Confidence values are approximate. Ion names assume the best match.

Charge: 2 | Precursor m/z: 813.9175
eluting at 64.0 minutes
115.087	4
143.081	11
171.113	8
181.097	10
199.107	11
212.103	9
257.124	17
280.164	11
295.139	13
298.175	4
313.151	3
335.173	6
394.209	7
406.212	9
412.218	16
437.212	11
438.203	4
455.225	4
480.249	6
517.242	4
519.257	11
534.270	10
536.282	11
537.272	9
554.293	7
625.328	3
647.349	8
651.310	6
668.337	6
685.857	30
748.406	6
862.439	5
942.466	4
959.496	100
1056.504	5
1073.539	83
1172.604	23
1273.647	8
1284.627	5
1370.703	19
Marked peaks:
335.173 y3+
406.212 y4+
534.270 y5+
647.349 y6+
748.406 y7+
862.439 y8+
959.496 y9+
480.249 y9++
1073.539 y10+
537.272 y10++
1172.604 y11+
1273.647 y12+
1370.703 y13+
685.857 y13++
143.081 b2+
257.124 b3+
455.225 b5+
554.293 b6+
668.337 b7+
517.242 y5-NH3+
942.466 y9-NH3+
1056.504 y10-NH3+
437.212 b5-H2O+
536.282 b6-H2O+
651.310 b7-NH3+
115.087 a2+
171.113 PT-CO internal
181.097 PT-H2O internal
199.107 PT internal
212.103 NP internal
280.164 PTV-H2O internal
295.139 NPT-H2O internal
298.175 PTV internal
313.151 NPT internal
412.218 NPTV internal
625.328 PNTLQA internal
Possible sequences:
* AANPTVNPNTLQAGMK (0.99)
Modifications: none
Matched intensity: 95%
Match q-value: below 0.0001
Taxon: Bacillus atrophaeus

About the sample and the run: This sample is of Bacillus atrophaeus ATCC 9372 origin. Conditions of this sample: strain: ATCC 9372; material: spores; extract: SDS-PAGE single band, trypsin digest. Protease used: trypsin. What were the spectra measured on? Q Exactive HF.